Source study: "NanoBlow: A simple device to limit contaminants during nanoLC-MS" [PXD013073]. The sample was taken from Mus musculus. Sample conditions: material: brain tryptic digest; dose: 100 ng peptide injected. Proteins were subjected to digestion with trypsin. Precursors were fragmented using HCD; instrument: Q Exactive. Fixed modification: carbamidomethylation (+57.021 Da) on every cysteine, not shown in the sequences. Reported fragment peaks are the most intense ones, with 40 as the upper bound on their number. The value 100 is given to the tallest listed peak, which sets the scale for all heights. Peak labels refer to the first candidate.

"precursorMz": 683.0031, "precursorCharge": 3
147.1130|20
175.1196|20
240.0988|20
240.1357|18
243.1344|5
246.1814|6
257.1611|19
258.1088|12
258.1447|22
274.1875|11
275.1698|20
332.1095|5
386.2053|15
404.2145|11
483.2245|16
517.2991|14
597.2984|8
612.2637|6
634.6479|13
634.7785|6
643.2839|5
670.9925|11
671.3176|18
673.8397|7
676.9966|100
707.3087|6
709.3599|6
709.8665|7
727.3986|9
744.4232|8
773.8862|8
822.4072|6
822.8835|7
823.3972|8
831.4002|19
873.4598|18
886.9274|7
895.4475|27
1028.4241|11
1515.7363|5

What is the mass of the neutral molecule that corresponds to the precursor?
By the relation M = (m/z − 1.00728) × 3, M is 2045.987 Da.

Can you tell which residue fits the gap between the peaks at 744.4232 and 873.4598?
With a residue mass of 129.0426, glutamate (E) matches the gap of 129.0366.

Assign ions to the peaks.
147.1130 [y1], 240.0988 [b2-18], 243.1344 [int. LE], 257.1611 [y2-18], 258.1088 [b2], 258.1447 [y2-17], 275.1698 [y2], 386.2053 [b3], 404.2145 [y3], 483.2245 [b4-18], 517.2991 [y4], 597.2984 [y15^3], 612.2637 [b5-18], 643.2839 [b11-18^2], 673.8397 [y11^2], 676.9966 [precursor-18^3], 707.3087 [b12-18^2], 709.3599 [y12^2], 709.8665 [y12^2 iso1], 727.3986 [y6-17], 744.4232 [y6], 773.8862 [y13^2], 822.4072 [b14^2], 822.8835 [y14-17^2], 831.4002 [y14^2], 873.4598 [y7], 886.9274 [b15^2], 895.4475 [y15^2], 1028.4241 [b9-18]

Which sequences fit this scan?
* EQKDEASEEKEQVLEQK	99%